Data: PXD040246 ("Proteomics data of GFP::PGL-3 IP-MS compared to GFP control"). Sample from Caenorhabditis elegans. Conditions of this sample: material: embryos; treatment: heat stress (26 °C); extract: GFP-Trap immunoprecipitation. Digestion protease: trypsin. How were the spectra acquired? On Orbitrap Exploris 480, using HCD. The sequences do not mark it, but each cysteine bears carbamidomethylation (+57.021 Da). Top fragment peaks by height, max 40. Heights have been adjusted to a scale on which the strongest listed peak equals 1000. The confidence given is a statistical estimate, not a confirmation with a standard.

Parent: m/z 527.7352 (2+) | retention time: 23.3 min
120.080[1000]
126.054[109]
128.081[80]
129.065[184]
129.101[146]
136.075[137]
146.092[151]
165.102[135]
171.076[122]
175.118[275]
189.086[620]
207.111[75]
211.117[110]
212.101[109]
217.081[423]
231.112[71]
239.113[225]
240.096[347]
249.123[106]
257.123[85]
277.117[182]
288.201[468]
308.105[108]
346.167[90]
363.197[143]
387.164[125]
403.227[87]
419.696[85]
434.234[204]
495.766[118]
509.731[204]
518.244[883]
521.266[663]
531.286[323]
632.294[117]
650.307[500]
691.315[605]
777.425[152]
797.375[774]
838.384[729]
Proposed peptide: SEFCQDLR
P(correct): 99%
Molecular formula: C43H67N13O16S | Theoretical neutral mass: 1053.4549 Da | Matched intensity: 45% | Bond coverage: 6 of 7 | Observed mass: 1053.456 Da | Residues the ladder does not order: S1-E2
Annotated peaks:
175.118 y1 +R
288.201 y2 +L
403.227 y3 +D
531.286 y4 +Q
691.315 y5 +C
838.384 y6 +F
419.696 y6^2
217.081 b2 +SE
189.086 a2
249.123 int(EF-28)
277.117 int(EF)
308.105 int(FC)
120.080 immonium F